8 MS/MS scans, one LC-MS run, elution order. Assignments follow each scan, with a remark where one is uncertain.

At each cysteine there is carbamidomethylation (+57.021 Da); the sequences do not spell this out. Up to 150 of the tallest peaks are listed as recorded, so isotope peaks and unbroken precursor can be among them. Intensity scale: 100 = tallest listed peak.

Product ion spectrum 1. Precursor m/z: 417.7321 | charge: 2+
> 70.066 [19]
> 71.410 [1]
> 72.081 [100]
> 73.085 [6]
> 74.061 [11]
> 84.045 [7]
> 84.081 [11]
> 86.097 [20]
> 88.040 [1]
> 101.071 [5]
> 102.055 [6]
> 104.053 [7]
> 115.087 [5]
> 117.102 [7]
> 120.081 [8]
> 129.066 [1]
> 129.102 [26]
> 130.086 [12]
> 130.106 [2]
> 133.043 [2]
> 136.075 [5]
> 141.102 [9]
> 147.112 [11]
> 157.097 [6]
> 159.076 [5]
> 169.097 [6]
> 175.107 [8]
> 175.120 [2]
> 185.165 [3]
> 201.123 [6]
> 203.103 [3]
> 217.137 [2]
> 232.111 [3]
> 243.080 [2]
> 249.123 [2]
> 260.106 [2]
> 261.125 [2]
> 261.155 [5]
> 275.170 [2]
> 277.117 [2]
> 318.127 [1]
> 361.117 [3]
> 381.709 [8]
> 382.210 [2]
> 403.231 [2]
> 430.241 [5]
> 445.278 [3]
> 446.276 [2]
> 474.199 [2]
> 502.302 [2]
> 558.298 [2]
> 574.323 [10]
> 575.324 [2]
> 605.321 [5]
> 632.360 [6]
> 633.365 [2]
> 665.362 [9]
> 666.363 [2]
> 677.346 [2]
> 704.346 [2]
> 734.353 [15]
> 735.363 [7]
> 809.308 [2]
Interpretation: APYVQGAK picked at isotope +1 (firm)
Share of listed intensity explained: 58%; Order taken from the database: G6-A7
Fragment assignments:
immonium P	70.066
immonium V	72.081
immonium V isotope	73.085
immonium Q-NH3	84.045
immonium K-NH3	84.081
immonium Q	101.071
internal GA	129.066
y1-H2O+	129.102
y1-NH3+	130.086
y1-H2O+ isotope	130.106
immonium Y	136.075
a2+	141.102
y1+	147.112
b2+	169.097
y2-NH3+	201.123
internal PY	261.125
y3+	275.170
y7++	381.709
y7++ isotope	382.210
y4+	403.231
y5+	502.302
y6+	665.362
y6+ isotope	666.363

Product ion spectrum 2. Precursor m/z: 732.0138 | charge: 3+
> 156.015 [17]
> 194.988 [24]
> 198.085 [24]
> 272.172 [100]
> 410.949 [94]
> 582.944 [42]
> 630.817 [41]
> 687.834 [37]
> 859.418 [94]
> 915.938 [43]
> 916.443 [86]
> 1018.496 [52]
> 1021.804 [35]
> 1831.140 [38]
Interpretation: ASGFNDNLN[Deamidated]GTERPATFEPR (tentative) / ASGFNDN[Deamidated]LNGTERPATFEPR (speculative)
Same sequence; the site is what is uncertain.
Fragment assignments, assuming the first:
b3-H2O+	198.085
y2+	272.172
y11++	630.817
y15++	859.418
y16++	916.443
y18++	1018.496

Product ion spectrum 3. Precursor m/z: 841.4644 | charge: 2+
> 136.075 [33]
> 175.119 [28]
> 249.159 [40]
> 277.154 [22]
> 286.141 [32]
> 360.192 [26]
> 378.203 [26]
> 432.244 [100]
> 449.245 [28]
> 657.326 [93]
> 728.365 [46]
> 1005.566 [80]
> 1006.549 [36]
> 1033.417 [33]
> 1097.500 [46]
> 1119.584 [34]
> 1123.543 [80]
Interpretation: LYTAINPVYITPTSK picked at isotope +1 (good)
Share of listed intensity explained: 54%; Order taken from the database: L1-Y2, P7-T11, P12-K15
Fragment assignments:
immonium Y	136.075
a2+	249.159
b2+	277.154
internal PTS	286.141
b3-H2O+	360.192
b3+	378.203
y4+	432.244
b4+	449.245
y9+	1005.566
y10+	1119.584

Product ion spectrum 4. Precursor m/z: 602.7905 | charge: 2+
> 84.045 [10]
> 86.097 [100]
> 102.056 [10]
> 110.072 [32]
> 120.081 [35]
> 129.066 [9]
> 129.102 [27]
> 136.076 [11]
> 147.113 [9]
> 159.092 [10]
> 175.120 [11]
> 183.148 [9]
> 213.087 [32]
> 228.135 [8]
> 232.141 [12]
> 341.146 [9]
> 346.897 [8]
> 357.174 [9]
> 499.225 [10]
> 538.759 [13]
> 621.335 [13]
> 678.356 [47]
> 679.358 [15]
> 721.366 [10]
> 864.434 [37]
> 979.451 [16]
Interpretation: AGPDWGLFEGR (tentative) / AGPDWGIFEGR (tentative)
Mass alone cannot separate the I and L versions.
Fragment assignments, assuming the first:
immonium E-H2O	84.045
immonium L/I	86.097
immonium E	102.056
immonium F	120.081
b2+	129.066
immonium W	159.092
y1+	175.120
internal PD	213.087
y2+	232.141
b4+	341.146
y9++	538.759
y5+	621.335
y6+	678.356
y6+ isotope	679.358
y7+	864.434
y8+	979.451

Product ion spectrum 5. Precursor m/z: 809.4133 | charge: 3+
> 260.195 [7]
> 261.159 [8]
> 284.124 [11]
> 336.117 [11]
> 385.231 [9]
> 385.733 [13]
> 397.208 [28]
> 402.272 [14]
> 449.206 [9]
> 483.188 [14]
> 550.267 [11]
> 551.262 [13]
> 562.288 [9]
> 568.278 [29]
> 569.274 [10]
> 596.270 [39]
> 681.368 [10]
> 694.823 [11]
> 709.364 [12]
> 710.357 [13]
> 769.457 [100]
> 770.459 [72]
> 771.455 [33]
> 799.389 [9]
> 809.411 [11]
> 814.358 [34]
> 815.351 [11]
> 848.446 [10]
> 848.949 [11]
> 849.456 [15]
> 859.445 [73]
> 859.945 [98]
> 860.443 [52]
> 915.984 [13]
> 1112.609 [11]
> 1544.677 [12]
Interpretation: FGYDLIPGELSTNDIPNGVAAIK with a sodium ion in place of a proton (+21.982 Da); the site is not settled (tentative)
Fragment assignments:
y2+	260.195
internal GYD	336.117
y8++	385.231
y4+	402.272
internal GYDL	449.206
b4+	483.188
a5+	568.278
b5+	596.270
b6+	709.364
y8+	769.457
y8+ isotope	770.459
y8+ 2nd isotope	771.455
prec+++	809.411
y17++	859.445
y17++ isotope	859.945
y17++ 2nd isotope	860.443
y18++	915.984
b14+	1544.677

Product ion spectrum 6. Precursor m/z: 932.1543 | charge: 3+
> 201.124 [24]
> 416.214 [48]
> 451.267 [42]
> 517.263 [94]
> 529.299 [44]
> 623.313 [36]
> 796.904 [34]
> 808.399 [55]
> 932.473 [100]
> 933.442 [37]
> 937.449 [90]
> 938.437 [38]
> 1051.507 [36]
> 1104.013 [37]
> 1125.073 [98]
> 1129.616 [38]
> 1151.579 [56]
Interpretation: AVSSALPM[Oxidation]LSINPTSGVTLENAGDYLR picked at isotope +2 (fair) / AVSSALP[Oxidation]MLSINPTSGVTLENAGDYLR picked at isotope +2 (speculative) / AVSSALPM[Oxidation]LSIN[Deamidated]PTSGVTLENAGDYLR picked at isotope +1 (speculative)
Fragment assignments, assuming the first:
internal LS	201.124
b5+	416.214
y3+	451.267
y9-NH3++	517.263
b6+	529.299
y5+	623.313
y15++	796.904
y7+	808.399
y8+	937.449
y10+	1151.579

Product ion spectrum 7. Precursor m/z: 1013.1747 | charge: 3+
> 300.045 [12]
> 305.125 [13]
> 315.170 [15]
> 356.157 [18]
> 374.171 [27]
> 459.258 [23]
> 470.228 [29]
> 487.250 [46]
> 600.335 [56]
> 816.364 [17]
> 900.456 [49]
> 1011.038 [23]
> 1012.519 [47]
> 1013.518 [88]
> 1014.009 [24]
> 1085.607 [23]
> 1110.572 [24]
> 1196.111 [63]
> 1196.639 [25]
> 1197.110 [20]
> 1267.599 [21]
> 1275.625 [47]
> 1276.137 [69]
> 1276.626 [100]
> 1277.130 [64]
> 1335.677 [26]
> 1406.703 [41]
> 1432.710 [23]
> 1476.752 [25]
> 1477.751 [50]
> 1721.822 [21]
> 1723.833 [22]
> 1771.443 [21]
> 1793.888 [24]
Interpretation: ATSNICTAQALLANMAASYAIYHGPEGLK picked at isotope +1 (good)
Share of listed intensity explained: 40%; Order taken from the database: A1-T2, S3-N4, C6-A13, N14-M15, A16-I21, Y22-H23, G24-K29
Fragment assignments:
b4-H2O+	356.157
b4+	374.171
a5+	459.258
b5-NH3+	470.228
b5+	487.250
y6+	600.335
y8+	900.456
y24++	1275.625
y24++ isotope	1276.137
y27++	1432.710
y14+	1476.752
y14+ isotope	1477.751
y16+	1721.822

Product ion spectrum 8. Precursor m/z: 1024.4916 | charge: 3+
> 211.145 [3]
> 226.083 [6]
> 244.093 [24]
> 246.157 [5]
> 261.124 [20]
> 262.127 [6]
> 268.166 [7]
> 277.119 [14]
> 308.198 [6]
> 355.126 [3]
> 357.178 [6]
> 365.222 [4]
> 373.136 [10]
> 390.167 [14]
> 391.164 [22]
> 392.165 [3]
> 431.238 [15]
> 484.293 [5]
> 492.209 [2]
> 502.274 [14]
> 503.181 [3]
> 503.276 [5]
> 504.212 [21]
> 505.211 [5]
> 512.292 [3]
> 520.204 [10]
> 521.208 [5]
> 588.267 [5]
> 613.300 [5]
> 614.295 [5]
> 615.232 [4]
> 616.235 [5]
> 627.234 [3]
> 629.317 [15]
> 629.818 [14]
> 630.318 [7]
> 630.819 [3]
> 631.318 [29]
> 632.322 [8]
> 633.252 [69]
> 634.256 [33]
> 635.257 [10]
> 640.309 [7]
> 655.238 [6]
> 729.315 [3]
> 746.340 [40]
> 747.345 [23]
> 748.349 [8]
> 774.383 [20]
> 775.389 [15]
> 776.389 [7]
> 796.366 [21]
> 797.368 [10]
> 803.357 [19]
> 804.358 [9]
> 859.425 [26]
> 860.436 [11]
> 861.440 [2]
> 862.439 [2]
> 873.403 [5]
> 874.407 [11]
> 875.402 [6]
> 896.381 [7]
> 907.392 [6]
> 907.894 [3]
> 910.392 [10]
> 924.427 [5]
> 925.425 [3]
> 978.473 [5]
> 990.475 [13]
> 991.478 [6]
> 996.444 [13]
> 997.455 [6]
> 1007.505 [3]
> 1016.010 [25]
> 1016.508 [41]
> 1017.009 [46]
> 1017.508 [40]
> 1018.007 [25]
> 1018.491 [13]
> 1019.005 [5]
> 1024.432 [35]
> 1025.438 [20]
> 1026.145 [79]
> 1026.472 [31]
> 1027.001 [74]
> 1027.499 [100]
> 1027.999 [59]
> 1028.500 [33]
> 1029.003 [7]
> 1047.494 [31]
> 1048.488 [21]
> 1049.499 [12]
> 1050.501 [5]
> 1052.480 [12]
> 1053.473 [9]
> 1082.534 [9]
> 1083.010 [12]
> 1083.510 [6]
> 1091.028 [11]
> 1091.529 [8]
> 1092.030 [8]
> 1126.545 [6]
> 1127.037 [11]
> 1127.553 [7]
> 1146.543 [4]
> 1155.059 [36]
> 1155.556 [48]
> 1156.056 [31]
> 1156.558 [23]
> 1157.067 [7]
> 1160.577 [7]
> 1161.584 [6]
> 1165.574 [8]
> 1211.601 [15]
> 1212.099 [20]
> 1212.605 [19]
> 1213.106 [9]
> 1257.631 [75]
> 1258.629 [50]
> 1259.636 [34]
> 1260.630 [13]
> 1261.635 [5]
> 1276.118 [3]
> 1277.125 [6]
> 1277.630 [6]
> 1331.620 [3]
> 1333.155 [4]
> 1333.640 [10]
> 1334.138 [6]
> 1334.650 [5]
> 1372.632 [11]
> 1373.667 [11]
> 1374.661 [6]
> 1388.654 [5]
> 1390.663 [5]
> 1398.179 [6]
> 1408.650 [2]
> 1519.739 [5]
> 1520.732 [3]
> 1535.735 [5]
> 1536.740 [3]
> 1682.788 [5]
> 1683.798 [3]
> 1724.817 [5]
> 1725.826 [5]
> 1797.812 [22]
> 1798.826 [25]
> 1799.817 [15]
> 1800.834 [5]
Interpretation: none found

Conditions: Sample conditions: organism: Thalassiosira pseudonana; strain: CCMP1335; material: whole cells; treatment: zinc added (no cobalt); time: log phase; medium: EDTA-buffered trace metal seawater medium. Cleavage enzyme: trypsin. Spectra were acquired on Q Exactive.